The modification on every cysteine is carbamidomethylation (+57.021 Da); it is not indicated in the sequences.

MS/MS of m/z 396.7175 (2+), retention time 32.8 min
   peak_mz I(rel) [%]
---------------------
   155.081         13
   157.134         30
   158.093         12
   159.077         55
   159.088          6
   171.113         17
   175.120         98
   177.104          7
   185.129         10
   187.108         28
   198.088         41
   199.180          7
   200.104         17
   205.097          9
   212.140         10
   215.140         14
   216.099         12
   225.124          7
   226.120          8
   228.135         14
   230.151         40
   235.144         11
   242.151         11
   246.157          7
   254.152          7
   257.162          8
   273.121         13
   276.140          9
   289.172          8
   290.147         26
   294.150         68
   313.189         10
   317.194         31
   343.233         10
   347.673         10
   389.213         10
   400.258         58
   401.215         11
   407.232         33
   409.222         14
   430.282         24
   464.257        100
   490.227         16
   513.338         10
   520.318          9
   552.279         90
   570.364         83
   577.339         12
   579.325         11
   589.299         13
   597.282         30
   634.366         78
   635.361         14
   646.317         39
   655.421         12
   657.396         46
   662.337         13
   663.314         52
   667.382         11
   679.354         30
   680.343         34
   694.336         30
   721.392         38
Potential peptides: {"ASGLGLM(ox)K": "99%"}
Molecular formula: C33H61N9O11S
Explained intensity: 47%
Bonds covered: 7 of 7
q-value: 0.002
Residues whose order the peaks leave open: none
Peaks accounted for:
294.150: y2+
407.232: y3+
464.257: y4+
577.339: y5+
289.172: y5++
634.366: y6+
721.392: y7+
159.077: b2+
216.099: b3+
646.317: b7+
230.151: y2-CH4SO+
276.140: y2-H2O+
343.233: y3-CH4SO+
400.258: y4-CH4SO+
513.338: y5-CH4SO+
570.364: y6-CH4SO+
657.396: y7-CH4SO+
198.088: b3-H2O+
228.135: int. GLG

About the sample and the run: Experimental condition: organism: Thalassiosira pseudonana; strain: CCMP1335; material: whole cells; treatment: cobalt added (no zinc); time: log phase; medium: EDTA-buffered trace metal seawater medium. Proteins were subjected to digestion with trypsin. MS/MS acquired on Q Exactive.